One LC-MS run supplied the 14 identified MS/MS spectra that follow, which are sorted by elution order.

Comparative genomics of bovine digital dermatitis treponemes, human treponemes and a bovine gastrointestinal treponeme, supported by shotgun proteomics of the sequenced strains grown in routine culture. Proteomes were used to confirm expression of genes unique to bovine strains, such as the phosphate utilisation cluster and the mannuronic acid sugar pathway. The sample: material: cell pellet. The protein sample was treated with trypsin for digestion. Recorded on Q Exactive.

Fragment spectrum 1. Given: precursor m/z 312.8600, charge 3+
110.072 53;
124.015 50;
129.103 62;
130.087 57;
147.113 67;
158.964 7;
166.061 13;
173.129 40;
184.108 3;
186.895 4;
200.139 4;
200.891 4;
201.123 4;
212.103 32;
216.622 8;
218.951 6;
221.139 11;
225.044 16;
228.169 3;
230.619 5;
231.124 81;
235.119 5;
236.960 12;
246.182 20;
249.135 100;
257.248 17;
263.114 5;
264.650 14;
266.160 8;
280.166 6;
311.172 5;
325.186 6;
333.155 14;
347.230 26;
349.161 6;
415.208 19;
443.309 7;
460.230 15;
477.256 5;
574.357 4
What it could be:
#1 KHPNITVK - 99%
Fragment matches: 110.072 is imm. H | 129.103 is y1-H2O | 130.087 is y1-NH3 | 147.113 is y1 | 173.129 is int(TV-CO) | 184.108 is int(PN-CO) | 201.123 is int(TV) | 212.103 is int(PN) | 228.169 is y2-H2O | 230.619 is b4-NH3++ | 235.119 is int(HP) | 246.182 is y2 | 249.135 is b2-NH3 | 266.160 is b2 | 325.186 is int(PNI) | 347.230 is y3 | 349.161 is int(HPN) | 460.230 is b4-NH3 | 477.256 is b4 | 574.357 is y5

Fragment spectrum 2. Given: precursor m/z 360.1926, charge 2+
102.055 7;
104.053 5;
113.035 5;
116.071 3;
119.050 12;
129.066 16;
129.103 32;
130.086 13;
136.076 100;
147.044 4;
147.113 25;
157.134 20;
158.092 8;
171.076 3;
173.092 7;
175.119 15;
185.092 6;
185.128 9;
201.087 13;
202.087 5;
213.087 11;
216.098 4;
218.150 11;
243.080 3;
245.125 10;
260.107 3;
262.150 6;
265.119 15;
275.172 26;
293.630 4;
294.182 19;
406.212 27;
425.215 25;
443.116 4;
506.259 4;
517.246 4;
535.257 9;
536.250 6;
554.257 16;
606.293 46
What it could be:
#1 IAEMGAK - 99%
Fragment matches: 102.055 is imm. E | 104.053 is imm. M | 129.103 is y1-H2O | 130.086 is y1-NH3 | 147.113 is y1 | 157.134 is a2 | 185.128 is b2 | 218.150 is y2 | 260.107 is int(MGA) | 275.172 is y3 | 406.212 is y4 | 517.246 is y5-H2O | 535.257 is y5 | 606.293 is y6

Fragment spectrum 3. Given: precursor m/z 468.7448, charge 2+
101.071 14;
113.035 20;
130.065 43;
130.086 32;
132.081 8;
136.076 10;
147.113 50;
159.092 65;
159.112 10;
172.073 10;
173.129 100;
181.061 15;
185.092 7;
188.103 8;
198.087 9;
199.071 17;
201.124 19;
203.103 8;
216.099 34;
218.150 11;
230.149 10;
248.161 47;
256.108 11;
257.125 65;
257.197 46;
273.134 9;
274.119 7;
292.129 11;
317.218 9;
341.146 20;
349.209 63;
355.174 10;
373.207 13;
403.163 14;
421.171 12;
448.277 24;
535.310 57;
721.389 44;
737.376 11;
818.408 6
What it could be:
#1 TNWSVTTK - 99%
Fragment matches: 130.086 is y1-NH3 | 147.113 is y1 | 159.092 is imm. W | 173.129 is int(VT-CO) | 185.092 is int(TT-H2O) | 188.103 is a2 | 198.087 is b2-H2O | 199.071 is b2-NH3 | 201.124 is int(VT) | 203.103 is int(TT) | 216.099 is b2 | 230.149 is y2-H2O | 248.161 is y2 | 256.108 is int(WS-H2O) | 274.119 is int(WS) | 349.209 is y3 | 448.277 is y4 | 535.310 is y5 | 721.389 is y6 | 818.408 is y7-NH3

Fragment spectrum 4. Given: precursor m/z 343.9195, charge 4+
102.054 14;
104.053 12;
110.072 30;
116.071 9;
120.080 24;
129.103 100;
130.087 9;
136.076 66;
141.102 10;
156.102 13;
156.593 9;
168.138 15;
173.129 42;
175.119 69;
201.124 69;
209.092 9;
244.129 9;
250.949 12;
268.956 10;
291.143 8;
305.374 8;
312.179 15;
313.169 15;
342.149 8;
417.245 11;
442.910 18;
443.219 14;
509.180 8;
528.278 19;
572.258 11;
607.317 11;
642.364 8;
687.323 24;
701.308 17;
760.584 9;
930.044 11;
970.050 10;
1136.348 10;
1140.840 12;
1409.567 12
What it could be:
#1 DIDKSIEEMHR - 99%
Fragment matches: 102.054 is imm. E | 104.053 is imm. M | 110.072 is imm. H | 156.593 is y2++ | 175.119 is y1 | 201.124 is a2 | 312.179 is y2 | 342.149 is y5-H2O++ | 443.219 is y3 | 572.258 is y4 | 701.308 is y5

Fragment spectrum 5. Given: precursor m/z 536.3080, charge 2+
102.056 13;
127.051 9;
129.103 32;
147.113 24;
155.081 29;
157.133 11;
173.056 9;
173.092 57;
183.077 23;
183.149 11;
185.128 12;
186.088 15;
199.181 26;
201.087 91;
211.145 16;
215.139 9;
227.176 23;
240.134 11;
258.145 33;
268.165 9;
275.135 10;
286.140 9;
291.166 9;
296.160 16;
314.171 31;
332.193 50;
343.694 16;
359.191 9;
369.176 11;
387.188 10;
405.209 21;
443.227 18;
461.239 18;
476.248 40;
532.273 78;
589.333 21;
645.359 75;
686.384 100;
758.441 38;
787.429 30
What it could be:
#1 EAILIAEGQK - 99%
Fragment matches: 102.056 is a1 | 129.103 is y1-H2O | 147.113 is y1 | 157.133 is int(AI-CO) | 173.092 is a2 | 183.077 is b2-H2O | 185.128 is int(AI) | 186.088 is int(GQ) | 199.181 is int(IL-CO) | 201.087 is b2 | 227.176 is int(IL) | 258.145 is y2-NH3 | 296.160 is b3-H2O | 314.171 is b3 | 332.193 is y3 | 443.227 is y4-H2O | 461.239 is y4 | 532.273 is y5 | 645.359 is y6 | 758.441 is y7

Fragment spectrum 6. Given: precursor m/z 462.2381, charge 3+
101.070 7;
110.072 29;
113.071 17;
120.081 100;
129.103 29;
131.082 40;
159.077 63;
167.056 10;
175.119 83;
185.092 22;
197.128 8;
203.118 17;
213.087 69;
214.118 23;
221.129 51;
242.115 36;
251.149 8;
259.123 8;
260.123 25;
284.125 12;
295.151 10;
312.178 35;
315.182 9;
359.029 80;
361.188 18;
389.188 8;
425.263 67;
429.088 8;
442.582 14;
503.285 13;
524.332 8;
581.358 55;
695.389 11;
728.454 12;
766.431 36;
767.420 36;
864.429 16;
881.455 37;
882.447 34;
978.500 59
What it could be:
#1 TGTFPDANGVLHR - 99%
Fragment matches: 110.072 is imm. H | 120.081 is imm. F | 131.082 is a2 | 159.077 is b2 | 175.119 is y1 | 185.092 is int(PD-CO) | 213.087 is int(PD) | 242.115 is b3-H2O | 251.149 is int(LH) | 260.123 is b3 | 284.125 is int(PDA) | 295.151 is y2-NH3 | 312.178 is y2 | 389.188 is b4-H2O | 425.263 is y3 | 524.332 is y4 | 581.358 is y5 | 695.389 is y6 | 766.431 is y7 | 864.429 is y8-NH3 | 881.455 is y8 | 978.500 is y9

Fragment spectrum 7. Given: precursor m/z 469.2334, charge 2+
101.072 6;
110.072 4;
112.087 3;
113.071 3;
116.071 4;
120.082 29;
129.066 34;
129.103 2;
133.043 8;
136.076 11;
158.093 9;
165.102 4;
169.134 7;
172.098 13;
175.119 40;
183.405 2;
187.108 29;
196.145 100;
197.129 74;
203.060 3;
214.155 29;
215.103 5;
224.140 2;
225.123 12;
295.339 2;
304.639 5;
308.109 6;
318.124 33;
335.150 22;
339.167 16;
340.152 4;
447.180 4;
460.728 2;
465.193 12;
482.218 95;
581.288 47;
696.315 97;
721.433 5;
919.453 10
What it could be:
#1 QIDVFC(+57.02)R - 99%
Fragment matches: 101.072 is a1 | 112.087 is imm. R-NH3 | 120.082 is imm. F | 133.043 is imm. C(cam) | 158.093 is y1-NH3 | 175.119 is y1 | 187.108 is int(DV-CO) | 214.155 is a2 | 215.103 is int(DV) | 224.140 is b2-H2O | 225.123 is b2-NH3 | 308.109 is int(FC(+57.02)) | 318.124 is y2-NH3 | 335.150 is y2 | 339.167 is b3-H2O | 340.152 is b3-NH3 | 465.193 is y3-NH3 | 482.218 is y3 | 581.288 is y4 | 696.315 is y5

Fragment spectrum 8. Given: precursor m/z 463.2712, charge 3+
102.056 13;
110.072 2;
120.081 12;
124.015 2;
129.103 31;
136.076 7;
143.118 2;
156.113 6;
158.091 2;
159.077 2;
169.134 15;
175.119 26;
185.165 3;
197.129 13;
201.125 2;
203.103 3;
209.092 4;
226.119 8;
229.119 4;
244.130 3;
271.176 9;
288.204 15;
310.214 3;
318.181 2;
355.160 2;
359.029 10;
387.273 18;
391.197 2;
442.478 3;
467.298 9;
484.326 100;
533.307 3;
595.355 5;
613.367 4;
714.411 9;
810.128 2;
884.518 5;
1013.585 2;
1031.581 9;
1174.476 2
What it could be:
#1 IDKFGLTEPVIR - 99%
Fragment matches: 102.056 is imm. E | 120.081 is imm. F | 158.091 is y1-NH3 | 169.134 is int(PV-CO) | 175.119 is y1 | 197.129 is int(PV) | 201.125 is a2 | 229.119 is b2 | 244.130 is b4-NH3++ | 271.176 is y2-NH3 | 288.204 is y2 | 310.214 is int(PVI) | 318.181 is int(FGL) | 387.273 is y3 | 391.197 is int(DKF) | 467.298 is y4-NH3 | 484.326 is y4 | 595.355 is y5-H2O | 613.367 is y5 | 714.411 is y6 | 884.518 is y8 | 1013.585 is y9-H2O | 1031.581 is y9

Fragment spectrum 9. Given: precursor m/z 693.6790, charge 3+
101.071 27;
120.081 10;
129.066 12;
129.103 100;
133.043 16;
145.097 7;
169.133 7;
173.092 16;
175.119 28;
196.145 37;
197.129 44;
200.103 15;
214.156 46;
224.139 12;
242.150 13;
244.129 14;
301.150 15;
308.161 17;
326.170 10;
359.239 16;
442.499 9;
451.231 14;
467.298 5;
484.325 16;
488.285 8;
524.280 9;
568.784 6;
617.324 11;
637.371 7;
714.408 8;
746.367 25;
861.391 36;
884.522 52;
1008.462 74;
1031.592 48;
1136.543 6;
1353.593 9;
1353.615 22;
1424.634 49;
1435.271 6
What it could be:
#1 QLTAQIAGC(+57.02)KFDEEEALR - 99%
Fragment matches: 101.071 is a1 | 120.081 is imm. F | 129.066 is int(AG) | 133.043 is imm. C(cam) | 145.097 is int(TA-CO) | 173.092 is int(TA) | 175.119 is y1 | 200.103 is int(AQ) | 214.156 is a2 | 224.139 is b2-H2O | 242.150 is b2 | 301.150 is int(TAQ) | 326.170 is b3-NH3 | 359.239 is y3 | 488.285 is y4 | 524.280 is b5-H2O | 568.784 is y9++ | 617.324 is y5 | 637.371 is b6-H2O | 746.367 is y6 | 861.391 is y7 | 1008.462 is y8 | 1136.543 is y9 | 1353.615 is y11 | 1424.634 is y12
Apparently also in the isolation window: IDKFGLTEPVIR (2+), giving 484.325 is y4 | 714.408 is y6 | 884.522 is y8 | 1031.592 is y9

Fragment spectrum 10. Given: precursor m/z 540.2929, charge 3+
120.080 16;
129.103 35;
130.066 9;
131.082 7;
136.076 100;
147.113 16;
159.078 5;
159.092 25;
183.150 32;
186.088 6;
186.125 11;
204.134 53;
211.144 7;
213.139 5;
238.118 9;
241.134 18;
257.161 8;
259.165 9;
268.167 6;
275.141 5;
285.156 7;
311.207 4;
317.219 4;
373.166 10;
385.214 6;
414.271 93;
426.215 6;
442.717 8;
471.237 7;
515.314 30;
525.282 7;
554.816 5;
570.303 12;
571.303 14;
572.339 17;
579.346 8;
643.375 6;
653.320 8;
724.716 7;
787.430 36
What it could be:
#1 WVGAGVYVGSAGTPIGK - 99%
Fragment matches: 129.103 is y1-H2O | 131.082 is int(SA-CO) | 136.076 is imm. Y | 147.113 is y1 | 159.078 is int(SA) | 159.092 is imm. W | 183.150 is int(PI-CO) | 186.088 is int(GAG) | 186.125 is y2-H2O | 204.134 is y2 | 211.144 is int(PI) | 268.167 is int(PIG) | 285.156 is int(VGAG) | 317.219 is y3 | 385.214 is y9-H2O++ | 414.271 is y4 | 471.237 is b5 | 515.314 is y5 | 525.282 is y11++ | 570.303 is b6 | 572.339 is y6 | 643.375 is y7 | 787.430 is y9

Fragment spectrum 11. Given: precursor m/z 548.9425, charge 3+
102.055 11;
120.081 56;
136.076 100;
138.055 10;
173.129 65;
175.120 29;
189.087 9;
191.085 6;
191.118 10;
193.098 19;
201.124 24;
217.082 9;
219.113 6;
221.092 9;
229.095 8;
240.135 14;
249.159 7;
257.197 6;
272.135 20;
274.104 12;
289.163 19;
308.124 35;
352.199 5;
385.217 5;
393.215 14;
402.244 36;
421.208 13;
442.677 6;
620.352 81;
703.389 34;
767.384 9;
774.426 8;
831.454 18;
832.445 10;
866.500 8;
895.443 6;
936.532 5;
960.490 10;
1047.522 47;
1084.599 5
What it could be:
#1 ISGYISEGAM(+15.99)AFLNR - 99%
Fragment matches: 102.055 is imm. E | 120.081 is imm. F | 136.076 is imm. Y | 173.129 is a2 | 175.120 is y1 | 189.087 is int(SE-CO) | 191.118 is int(AF-CO) | 193.098 is int(GY-CO) | 201.124 is b2 | 217.082 is int(SE) | 219.113 is int(AF) | 221.092 is int(GY) | 240.135 is b3-H2O | 272.135 is y2-NH3 | 274.104 is int(SEG) | 289.163 is y2 | 308.124 is int(SGY) | 385.217 is y3-NH3 | 393.215 is a4 | 402.244 is y3 | 421.208 is b4 | 620.352 is y5 | 703.389 is y6-CH4SO | 767.384 is y6 | 774.426 is y7-CH4SO | 895.443 is y8 | 960.490 is y9-CH4SO | 1047.522 is y10-CH4SO

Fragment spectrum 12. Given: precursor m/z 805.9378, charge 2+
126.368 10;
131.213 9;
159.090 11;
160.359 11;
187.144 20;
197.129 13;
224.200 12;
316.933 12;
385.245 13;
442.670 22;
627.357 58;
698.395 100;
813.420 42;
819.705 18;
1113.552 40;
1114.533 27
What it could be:
#1 ITLGINWDAPQNIR - 90%
Fragment matches: 159.090 is imm. W | 187.144 is a2 | 197.129 is b2-H2O | 385.245 is b4 | 627.357 is y5 | 698.395 is y6 | 813.420 is y7 | 1113.552 is y9

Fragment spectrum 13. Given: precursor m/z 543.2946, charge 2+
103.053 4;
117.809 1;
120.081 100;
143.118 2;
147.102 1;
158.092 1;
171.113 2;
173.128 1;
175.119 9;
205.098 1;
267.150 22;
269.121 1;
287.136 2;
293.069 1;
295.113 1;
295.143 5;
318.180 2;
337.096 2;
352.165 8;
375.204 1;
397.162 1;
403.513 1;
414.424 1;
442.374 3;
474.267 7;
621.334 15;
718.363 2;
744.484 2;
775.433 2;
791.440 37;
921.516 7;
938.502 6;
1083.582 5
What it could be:
#1 FFGLFGLER - 99%
Fragment matches: 120.081 is imm. F | 143.118 is int(GL-CO) | 158.092 is y1-NH3 | 171.113 is int(GL) | 175.119 is y1 | 205.098 is int(FG) | 267.150 is a2 | 287.136 is y2-NH3 | 295.143 is b2 | 318.180 is int(FGL) | 352.165 is b3 | 375.204 is int(GLFG) | 474.267 is y4 | 621.334 is y5 | 791.440 is y7 | 938.502 is y8

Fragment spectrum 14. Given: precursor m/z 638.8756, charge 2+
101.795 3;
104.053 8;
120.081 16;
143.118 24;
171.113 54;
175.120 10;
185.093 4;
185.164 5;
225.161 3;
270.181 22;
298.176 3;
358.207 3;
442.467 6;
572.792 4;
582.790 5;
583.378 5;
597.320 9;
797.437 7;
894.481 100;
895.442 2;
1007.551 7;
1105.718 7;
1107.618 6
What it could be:
#1 AVVLPSIAGFFR - 99%
Fragment matches: 120.081 is imm. F | 143.118 is a2 | 171.113 is b2 | 175.120 is y1 | 185.093 is int(PS) | 270.181 is b3 | 298.176 is int(LPS) | 597.320 is y5 | 797.437 is y7 | 894.481 is y8 | 1007.551 is y9